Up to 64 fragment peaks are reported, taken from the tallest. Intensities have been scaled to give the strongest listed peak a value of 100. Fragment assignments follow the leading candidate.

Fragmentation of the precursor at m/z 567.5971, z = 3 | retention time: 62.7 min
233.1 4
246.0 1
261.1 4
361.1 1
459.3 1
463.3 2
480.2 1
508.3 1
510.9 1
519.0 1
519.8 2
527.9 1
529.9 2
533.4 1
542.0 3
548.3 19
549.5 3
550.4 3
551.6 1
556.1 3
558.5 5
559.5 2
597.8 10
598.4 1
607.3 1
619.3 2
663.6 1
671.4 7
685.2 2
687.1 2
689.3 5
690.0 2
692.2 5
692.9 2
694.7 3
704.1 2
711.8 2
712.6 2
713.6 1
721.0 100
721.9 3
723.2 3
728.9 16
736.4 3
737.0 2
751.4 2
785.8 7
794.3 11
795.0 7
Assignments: 233.1 (a_2+), 261.1 (b_2+), 542.0 (b_9++), 619.3 (y_5+), 692.2 (y_11++), 721.0 (y_12++), 794.3 (y_13++)
Match: IFGPTK[Label:13C(6)15N(2)]DWEC[Carbamidomethyl]SC[Carbamidomethyl]GK[Label:13C(6)15N(2)] [possible, 60%]

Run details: Source organism: Staphylococcus aureus subsp. aureus str. Newman. Digestion: trypsin. Peptides were fragmented with CID. Fragment m/z values are accurate only to about 0.5.